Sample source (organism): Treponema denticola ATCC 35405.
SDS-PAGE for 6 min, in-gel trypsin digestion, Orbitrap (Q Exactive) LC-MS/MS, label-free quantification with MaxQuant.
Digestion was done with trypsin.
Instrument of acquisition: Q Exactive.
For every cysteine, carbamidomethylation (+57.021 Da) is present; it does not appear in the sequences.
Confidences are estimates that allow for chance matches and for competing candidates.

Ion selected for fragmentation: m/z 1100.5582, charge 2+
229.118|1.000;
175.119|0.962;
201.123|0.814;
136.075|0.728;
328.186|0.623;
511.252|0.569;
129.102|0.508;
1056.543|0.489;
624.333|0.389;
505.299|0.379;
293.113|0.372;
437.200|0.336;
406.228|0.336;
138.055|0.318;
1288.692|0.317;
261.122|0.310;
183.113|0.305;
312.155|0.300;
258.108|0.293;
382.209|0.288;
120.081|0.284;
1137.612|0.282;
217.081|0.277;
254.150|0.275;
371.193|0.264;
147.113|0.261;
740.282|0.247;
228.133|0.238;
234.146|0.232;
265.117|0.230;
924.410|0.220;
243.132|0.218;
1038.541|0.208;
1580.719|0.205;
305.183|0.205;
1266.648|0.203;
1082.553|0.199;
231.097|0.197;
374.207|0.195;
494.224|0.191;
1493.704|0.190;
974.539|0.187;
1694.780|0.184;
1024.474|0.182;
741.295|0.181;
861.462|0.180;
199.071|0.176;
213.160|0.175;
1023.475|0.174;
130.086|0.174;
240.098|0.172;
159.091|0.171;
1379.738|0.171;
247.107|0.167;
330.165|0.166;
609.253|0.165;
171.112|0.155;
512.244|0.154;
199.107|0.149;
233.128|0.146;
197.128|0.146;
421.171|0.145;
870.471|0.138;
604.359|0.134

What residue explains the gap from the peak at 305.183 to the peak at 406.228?
Gap of 101.045 observed, consistent with residue mass 101.048 for threonine (T).

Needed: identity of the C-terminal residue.
K, that is, lysine.

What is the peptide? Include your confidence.
LSEYEQALEYLEQVVTASK
P(correct): 0.99

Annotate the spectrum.
129.102 is y1-H2O; 130.086 is y1-NH3; 136.075 is Imm-Y; 147.113 is y1; 183.113 is b2-H2O; 201.123 is b2; 234.146 is y2; 305.183 is y3; 312.155 is b3-H2O; 330.165 is b3; 371.193 is LEQ internal; 406.228 is y4; 421.171 is YEQ internal; 505.299 is y5; 604.359 is y6; 861.462 is y8; 974.539 is y9; 1137.612 is y10; 1266.648 is y11; 1379.738 is y12

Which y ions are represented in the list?
y1, y2, y3, y4, y5, y6, y8, y9, y10, y11 and y12.

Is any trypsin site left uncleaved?
No missed cleavages.